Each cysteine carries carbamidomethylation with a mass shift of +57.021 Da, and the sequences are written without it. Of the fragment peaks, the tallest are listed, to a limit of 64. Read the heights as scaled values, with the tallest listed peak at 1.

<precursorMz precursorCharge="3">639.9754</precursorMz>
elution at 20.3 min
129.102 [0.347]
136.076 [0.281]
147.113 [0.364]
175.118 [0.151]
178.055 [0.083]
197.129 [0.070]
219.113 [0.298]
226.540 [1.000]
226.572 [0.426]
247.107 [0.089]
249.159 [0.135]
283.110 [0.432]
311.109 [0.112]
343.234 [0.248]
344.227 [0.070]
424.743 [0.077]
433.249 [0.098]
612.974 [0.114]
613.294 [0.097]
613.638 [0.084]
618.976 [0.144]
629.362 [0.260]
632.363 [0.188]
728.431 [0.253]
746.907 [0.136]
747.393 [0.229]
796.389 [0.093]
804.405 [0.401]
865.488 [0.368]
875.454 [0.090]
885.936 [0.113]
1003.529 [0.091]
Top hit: M(+15.99)YDNDGNKVHVGQTPVK
Certainty: near certain
Formula: C81H128N24O28S
Precursor mass error: -0.4 ppm
Share of listed intensity explained: 52%
Cleavages seen: 8 of 16
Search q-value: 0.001
Protein's organism: Fervidobacterium pennivorans
Observed mass: 1916.904 Da
Fragment annotation: 283.110: a2 | 804.405: y15^2 | 865.488: y8 | 147.113: y1 | 129.102: y1-18 | 136.076: immonium Y | 629.362: y6 | 728.431: y7 | 343.234: y3 | 632.363: y12^2 | 885.936: y16^2 | 311.109: b2 | 433.249: y8^2 | 247.107: b2-64 | 197.129: PV internal

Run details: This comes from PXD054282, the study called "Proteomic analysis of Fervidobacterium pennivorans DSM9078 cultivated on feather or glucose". The sample was obtained from Fervidobacterium pennivorans DSM 9078. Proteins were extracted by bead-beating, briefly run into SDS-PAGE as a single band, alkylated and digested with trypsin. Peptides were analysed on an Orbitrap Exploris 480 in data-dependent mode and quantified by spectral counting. Protein cleavage by trypsin. Instrument: Orbitrap Exploris 480.